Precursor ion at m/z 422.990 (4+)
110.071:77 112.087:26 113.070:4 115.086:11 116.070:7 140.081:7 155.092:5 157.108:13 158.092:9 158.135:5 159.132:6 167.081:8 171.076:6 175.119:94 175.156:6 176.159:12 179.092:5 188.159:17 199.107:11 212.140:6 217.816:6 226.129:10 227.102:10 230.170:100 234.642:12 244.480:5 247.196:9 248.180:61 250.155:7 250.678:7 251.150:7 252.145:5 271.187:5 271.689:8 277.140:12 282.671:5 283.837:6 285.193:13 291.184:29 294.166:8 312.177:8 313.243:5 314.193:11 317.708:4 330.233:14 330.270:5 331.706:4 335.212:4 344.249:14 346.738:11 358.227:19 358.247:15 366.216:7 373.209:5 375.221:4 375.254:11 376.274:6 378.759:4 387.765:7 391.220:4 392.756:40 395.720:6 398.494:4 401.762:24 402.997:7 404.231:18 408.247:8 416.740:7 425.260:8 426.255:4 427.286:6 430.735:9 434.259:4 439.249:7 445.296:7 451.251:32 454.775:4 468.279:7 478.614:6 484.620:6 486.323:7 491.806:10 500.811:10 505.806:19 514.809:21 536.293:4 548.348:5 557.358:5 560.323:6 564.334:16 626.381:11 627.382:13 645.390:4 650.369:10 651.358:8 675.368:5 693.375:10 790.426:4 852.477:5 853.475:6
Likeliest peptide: [TMT6plex]-QK[TMT6plex]S[Phospho]PEIHRR
Assignment confidence: 0.99
Mods: a TMT 6/10/11-plex tag on the N-terminus, a TMT 6/10/11-plex tag on K2 and phosphorylation on S3
Formula: C64[13C]8H124N21[15N]2O21P
Calculated mass: 1687.9289 Da
Bonds covered: 6 of 8
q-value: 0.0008
From protein: Bcl-2-associated transcription factor 1 (BCLAF1, Q9NYF8)
Residues: 646-654
Protein's organism: Homo sapiens
Marked peaks: [(110.07, "imm(H)"), (112.09, "imm(R-NH3)"), (157.11, "y1-H2O"), (158.09, "y1-NH3"), (175.12, "y1"), (226.13, "y3-NH3 2+"), (230.17, "whole tag"), (234.64, "y3 2+"), (282.67, "y4-NH3 2+"), (291.18, "y4 2+"), (314.19, "y2-NH3"), (330.23, "a1"), (358.23, "b1"), (358.25, "b2 2+"), (392.76, "b3-H3PO4 2+"), (395.72, "y6-NH3 2+"), (398.49, "prec-H3PO4 4+"), (404.23, "y6 2+"), (451.25, "y3-NH3"), (468.28, "y3"), (505.81, "b5-H3PO4 2+"), (536.29, "internal-EIHR"), (564.33, "y4-NH3"), (693.38, "y5-NH3"), (790.43, "y6-NH3")]

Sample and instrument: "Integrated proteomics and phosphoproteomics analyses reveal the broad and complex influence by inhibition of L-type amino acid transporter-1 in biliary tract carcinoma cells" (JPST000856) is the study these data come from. The specimen is from Homo sapiens. Proteolysis was carried out with trypsin. Which instrument? Q Exactive.